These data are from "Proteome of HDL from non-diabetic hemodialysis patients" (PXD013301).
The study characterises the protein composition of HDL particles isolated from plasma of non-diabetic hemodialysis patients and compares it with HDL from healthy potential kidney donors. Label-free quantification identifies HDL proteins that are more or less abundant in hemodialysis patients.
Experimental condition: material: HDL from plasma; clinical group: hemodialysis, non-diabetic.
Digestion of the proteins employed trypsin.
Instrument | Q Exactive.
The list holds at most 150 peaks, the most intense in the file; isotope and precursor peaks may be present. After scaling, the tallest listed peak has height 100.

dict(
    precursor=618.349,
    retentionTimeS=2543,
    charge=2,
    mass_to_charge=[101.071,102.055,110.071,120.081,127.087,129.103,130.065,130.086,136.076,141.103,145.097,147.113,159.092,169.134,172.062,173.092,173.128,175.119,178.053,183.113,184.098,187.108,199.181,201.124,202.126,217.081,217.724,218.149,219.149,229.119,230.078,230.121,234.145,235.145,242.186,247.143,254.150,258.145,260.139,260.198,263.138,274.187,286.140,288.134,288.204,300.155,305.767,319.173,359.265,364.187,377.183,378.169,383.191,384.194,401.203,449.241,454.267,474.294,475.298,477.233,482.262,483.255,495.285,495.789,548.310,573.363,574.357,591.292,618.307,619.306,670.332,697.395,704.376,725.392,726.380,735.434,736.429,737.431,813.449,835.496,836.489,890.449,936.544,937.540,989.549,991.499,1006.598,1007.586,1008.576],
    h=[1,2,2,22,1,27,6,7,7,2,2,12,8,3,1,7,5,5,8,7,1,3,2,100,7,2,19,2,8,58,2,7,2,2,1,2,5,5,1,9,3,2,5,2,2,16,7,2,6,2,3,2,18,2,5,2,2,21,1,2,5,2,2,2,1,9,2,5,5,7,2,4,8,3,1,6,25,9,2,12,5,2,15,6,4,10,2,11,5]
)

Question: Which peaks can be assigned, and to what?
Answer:
y1-H2O 129.10
y1-NH3 130.09
Imm-Y 136.08
int(AT-CO) 145.10
y1 147.11
int(AT) 173.09
a2 201.12
a2 13C 202.13
b2 229.12
b2 13C 230.12
int(VY-CO) 235.15
y2-H2O 242.19
y2 260.20
int(VY) 263.14
b3 300.16
y3 359.27
int(TVY) 364.19
int(YVD) 378.17
b4-H2O 383.19
b4-H2O 13C 384.19
b4 401.20
y4 474.29
y4 13C 475.30
int(VYVD) 477.23
b5-H2O 482.26
y9-H2O^2 495.29
y9-H2O^2 13C 495.79
y5 573.36
y6 736.43
y6 13C 737.43
y7 835.50
y8 936.54
y8 13C 937.54
y9 1007.59

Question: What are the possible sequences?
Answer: DLATVYVDVLK
Assignment confidence: 99%

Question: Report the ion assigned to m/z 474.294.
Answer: The ion y4 gives the peak at m/z 474.294; it corresponds to the last 4 residues (DVLK), charge 1+.